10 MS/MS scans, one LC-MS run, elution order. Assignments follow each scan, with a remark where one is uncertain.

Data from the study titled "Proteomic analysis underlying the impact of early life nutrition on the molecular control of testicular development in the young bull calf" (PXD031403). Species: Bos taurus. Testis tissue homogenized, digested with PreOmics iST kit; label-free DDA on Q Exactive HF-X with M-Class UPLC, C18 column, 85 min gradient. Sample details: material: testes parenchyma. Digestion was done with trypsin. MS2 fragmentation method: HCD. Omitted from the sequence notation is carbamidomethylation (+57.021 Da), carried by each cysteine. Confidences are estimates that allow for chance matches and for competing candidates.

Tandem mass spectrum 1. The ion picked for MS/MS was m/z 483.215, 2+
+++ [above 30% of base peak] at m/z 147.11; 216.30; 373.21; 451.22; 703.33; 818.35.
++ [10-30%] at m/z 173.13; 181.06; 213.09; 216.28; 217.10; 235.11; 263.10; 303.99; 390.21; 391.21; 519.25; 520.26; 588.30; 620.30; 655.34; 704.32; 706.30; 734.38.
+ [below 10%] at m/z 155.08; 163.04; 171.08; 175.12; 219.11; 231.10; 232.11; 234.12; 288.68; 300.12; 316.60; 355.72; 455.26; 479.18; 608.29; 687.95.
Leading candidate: FDDTNPEK
Reliability: almost certain, 99%
Annotation:
- y(1), 147.11
- a(2), 235.11
- b(2), 263.10
- y(3), 373.21
- b(4), 479.18
- y(5), 588.30
- y(6), 703.33
- y(7), 818.35

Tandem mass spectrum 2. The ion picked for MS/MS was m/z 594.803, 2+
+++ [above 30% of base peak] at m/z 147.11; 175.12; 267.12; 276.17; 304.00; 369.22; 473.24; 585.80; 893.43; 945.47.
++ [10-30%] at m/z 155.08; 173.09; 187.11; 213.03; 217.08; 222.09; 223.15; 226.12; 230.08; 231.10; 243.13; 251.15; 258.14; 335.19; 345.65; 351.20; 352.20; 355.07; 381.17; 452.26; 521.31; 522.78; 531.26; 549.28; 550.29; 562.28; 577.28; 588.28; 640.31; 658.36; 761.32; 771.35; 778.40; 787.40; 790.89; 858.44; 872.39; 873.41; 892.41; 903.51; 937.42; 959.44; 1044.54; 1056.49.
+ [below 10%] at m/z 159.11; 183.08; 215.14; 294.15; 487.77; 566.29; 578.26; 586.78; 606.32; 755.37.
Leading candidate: GSVSAEHGLGFK
Reliability: almost certain, 99%
Annotation:
- y(1), 147.11
- b(3)-H2O, 226.12
- int. VSA, 258.14
- y(2)-H2O, 276.17
- y(3), 351.20
- y(9)^2, 473.24
- y(5), 521.31
- y(10)^2, 522.78
- y(11)^2, 566.29
- precursor-H2O^2, 585.80
- y(6), 658.36
- y(7), 787.40
- y(8), 858.44
- y(9), 945.47
- y(10), 1044.54

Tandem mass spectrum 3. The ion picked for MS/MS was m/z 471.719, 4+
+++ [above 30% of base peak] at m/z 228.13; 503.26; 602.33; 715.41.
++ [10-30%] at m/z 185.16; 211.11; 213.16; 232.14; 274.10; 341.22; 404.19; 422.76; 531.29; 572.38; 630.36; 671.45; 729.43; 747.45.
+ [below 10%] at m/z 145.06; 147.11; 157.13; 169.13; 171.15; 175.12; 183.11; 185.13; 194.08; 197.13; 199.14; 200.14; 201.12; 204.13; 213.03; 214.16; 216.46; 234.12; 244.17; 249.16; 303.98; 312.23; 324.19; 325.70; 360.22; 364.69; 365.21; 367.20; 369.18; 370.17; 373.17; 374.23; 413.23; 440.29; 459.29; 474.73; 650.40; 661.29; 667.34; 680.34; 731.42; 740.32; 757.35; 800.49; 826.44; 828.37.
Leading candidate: LGTGFSDEELEEHHQR
Reliability: about even, 60%
Annotation:
- y(1), 175.12
- a(3), 244.17
- y(7)^2, 474.73
- y(10)^2, 661.29
Probable co-eluting peptide: VQLVVGDGR (2+, m/z 471.77): b(2) 228.13, y(2) 232.14, b(3) 341.22, y(4) 404.19, b(4) 440.29, y(5) 503.26, y(6) 602.33, y(7) 715.41

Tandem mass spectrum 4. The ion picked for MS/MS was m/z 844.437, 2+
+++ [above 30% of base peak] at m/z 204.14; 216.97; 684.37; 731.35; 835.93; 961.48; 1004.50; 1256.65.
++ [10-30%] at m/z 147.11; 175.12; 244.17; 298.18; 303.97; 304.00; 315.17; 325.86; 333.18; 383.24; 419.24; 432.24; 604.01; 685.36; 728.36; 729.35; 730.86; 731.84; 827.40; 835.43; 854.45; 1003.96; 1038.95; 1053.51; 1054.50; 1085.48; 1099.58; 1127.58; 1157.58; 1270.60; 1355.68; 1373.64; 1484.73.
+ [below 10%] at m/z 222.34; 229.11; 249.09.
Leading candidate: IREVADGLCLEVEGK
Reliability: highly likely, 90%
Annotation:
- y(1), 147.11
- y(2), 204.14
- y(3)-H2O, 315.17
- y(3), 333.18
- y(4), 432.24
- b(6), 684.37
- precursor-H2O^2, 835.43
- precursor-NH3^2, 835.93
- y(9), 1004.50
- a(10), 1099.58
- b(10), 1127.58
- b(11), 1256.65
- b(12), 1355.68
- b(13), 1484.73

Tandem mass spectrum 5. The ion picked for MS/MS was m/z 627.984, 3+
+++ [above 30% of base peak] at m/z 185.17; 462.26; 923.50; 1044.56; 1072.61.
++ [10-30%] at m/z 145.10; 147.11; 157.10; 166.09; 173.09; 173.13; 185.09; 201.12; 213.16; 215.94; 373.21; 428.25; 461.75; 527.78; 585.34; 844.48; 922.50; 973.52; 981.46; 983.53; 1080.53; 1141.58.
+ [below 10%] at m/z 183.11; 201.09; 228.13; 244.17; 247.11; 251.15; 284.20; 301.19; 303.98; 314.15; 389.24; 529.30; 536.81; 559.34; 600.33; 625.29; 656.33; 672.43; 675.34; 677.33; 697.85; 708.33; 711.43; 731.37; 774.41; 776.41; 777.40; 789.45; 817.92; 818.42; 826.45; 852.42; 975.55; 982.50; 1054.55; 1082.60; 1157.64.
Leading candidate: VM[Oxidation]GALNTVVENLHDPEK
Reliability: highly likely, 90%
Annotation:
- y(1), 147.11
- b(2)-CH4SO, 183.11
- b(2), 247.11
- y(3), 373.21
- y(5), 625.29
- b(13)^2, 697.85
- y(15)^2, 818.42
- y(7), 852.42
- y(8), 981.46
- y(9), 1080.53
Probable co-eluting peptide: VIAEGDLGIIEK (2+, m/z 628.86): b(2) 213.16, b(3) 284.20, y(3) 389.24, y(5) 559.34, y(6) 672.43, y(8) 844.48, y(9) 973.52, y(10) 1044.56, y(11) 1157.64

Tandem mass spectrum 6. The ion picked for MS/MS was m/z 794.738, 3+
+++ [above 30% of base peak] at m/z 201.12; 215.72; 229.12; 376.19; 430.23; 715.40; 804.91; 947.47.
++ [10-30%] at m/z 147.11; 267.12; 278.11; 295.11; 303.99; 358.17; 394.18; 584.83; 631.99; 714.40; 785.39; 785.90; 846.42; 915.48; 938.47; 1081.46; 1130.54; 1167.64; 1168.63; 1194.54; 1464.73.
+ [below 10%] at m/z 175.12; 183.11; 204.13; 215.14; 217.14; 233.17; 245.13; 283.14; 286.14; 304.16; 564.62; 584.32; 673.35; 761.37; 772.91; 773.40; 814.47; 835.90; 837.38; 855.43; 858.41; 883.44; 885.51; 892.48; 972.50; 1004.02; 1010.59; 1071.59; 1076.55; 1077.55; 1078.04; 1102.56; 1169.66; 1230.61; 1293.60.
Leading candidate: EVFLPSTPGLGM[Oxidation]HVEVKDPEGK
Reliability: highly likely, 90%
Annotation:
- y(1), 147.11
- a(2), 201.12
- y(2), 204.13
- b(2), 229.12
- int. PST, 286.14
- b(3)-H2O, 358.17
- b(3), 376.19
- y(4), 430.23
- b(6), 673.35
- y(15)^2, 804.91
- b(16)-H2O^2, 846.42
- b(16)^2, 855.43
- y(8)-H2O, 883.44
- y(18)-H2O^2, 938.47
- y(18)^2, 947.47
- y(19)^2, 1004.02
- y(20)^2, 1077.55

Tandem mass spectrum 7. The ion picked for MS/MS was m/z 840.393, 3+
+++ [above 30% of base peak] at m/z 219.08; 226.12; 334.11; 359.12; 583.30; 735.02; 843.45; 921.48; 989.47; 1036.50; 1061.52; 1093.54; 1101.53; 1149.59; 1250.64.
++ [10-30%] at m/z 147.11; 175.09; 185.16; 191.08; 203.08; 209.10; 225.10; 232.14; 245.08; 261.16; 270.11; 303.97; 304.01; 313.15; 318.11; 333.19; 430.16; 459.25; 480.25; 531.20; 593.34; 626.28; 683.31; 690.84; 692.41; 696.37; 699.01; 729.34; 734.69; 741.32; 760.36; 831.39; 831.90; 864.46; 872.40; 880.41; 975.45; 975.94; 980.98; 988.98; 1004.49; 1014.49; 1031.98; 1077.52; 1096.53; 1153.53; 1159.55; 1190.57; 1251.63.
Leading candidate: M[Oxidation]ADPQSIQESQNLSMFLANHNK
Reliability: more likely than not, 75%
Could also be: MADPQSIQESQNLSM[Oxidation]FLANHNK - less likely, 10%
The doubt is over which residue is modified.
Annotation for the leading candidate:
- y(1), 147.11
- a(2), 191.08
- b(2), 219.08
- y(2), 261.16
- b(3)-CH4SO, 270.11
- int. PQS, 313.15
- b(3), 334.11
- y(5), 583.30
- b(7)-H2O, 741.32
- y(7), 843.45
- y(15)-NH3^2, 872.40
- y(17)^2, 980.98
- y(18)-NH3^2, 1036.50
- y(9), 1061.52
- y(19)^2, 1093.54
Probable co-eluting peptide: DENATLDGGDVLFTGR (2+, m/z 840.40): y(2) 232.14, b(2) 245.08, y(3) 333.19, b(3) 359.12, b(4) 430.16, y(4) 480.25, b(5) 531.20, y(5) 593.34, y(8) 864.46, y(9) 921.48, y(11) 1149.59, y(12) 1250.64

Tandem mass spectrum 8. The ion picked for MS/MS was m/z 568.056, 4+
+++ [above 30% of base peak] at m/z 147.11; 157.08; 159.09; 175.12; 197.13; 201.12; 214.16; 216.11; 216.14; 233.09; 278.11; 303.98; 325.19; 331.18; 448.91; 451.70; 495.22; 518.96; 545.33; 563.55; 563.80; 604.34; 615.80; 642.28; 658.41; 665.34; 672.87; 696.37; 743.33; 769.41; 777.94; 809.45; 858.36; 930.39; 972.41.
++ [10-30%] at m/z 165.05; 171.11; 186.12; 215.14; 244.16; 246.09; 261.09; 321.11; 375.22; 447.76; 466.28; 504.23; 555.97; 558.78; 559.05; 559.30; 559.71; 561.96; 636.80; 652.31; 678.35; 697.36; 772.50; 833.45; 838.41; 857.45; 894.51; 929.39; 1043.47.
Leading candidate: QLMNVEPIHADVLLETYKR
Reliability: highly likely, 90%
Annotation:
- y(1), 175.12
- a(2), 214.16
- y(11)^3, 448.91
- y(3), 466.28
- y(13)^3, 518.96
- b(10)-NH3^2, 558.78
- precursor-H2O^4, 563.55
- precursor-NH3^4, 563.80
- y(10)^2, 604.34
- b(11)-H2O^2, 615.80
- b(12)-H2O^2, 665.34
- y(11)^2, 672.87
- y(5)-H2O, 678.35
- y(5), 696.37
- y(13)^2, 777.94
- y(6), 809.45
- y(14)-H2O^2, 833.45
Probable co-eluting peptide: YGEGHQAWIIGIVEK (3+, m/z 567.30): y(1) 147.11, y(3) 375.22, y(5) 545.33, y(6) 658.41, b(8) 929.39

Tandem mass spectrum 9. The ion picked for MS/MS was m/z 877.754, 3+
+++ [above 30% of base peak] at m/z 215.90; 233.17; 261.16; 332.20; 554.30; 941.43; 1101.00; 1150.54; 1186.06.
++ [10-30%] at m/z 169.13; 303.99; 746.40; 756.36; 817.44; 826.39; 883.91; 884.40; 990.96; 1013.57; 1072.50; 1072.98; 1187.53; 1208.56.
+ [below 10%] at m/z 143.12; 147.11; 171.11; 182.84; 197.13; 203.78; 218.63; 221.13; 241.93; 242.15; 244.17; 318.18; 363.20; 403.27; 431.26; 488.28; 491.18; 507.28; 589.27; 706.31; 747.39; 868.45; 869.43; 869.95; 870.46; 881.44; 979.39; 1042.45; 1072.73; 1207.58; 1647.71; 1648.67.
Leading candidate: FIAVGYVDDTQFTRFDSDAPNPR
Reliability: highly likely, 90%
Annotation:
- int. AV-CO, 143.12
- int. AV, 171.11
- a(2), 233.17
- b(2), 261.16
- b(3), 332.20
- a(4), 403.27
- b(4), 431.26
- b(5), 488.28
- y(5), 554.30
- y(7), 756.36
- y(14)^2, 826.39
- y(15)^2, 883.91
- y(16)^2, 941.43
- y(17)^2, 990.96
- y(18)^2, 1072.50
- y(19)^2, 1101.00
- y(20)^2, 1150.54
- y(21)^2, 1186.06

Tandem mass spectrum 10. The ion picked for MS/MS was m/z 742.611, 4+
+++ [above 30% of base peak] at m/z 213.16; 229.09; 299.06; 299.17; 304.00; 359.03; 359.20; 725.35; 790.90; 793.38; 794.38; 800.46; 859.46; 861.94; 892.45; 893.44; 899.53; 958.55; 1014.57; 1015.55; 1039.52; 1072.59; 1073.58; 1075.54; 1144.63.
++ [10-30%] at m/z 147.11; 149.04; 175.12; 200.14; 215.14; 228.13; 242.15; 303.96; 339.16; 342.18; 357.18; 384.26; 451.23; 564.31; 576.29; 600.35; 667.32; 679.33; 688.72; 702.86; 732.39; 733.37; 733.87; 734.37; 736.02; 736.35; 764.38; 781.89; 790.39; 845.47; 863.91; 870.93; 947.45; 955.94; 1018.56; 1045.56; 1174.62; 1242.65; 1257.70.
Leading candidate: QVHPDIGISSKAM[Oxidation]SIM[Oxidation]NSFVNDLFER
Reliability: highly likely, 90%
Annotation:
- y(1), 175.12
- a(2), 200.14
- b(2), 228.13
- y(3), 451.23
- y(4), 564.31
- y(5), 679.33
- b(14)^2, 734.37
- b(15)-H2O^2, 781.89
- b(15)^2, 790.90
- y(6), 793.38
- y(13)^2, 794.38
- y(7), 892.45
- y(8), 1039.52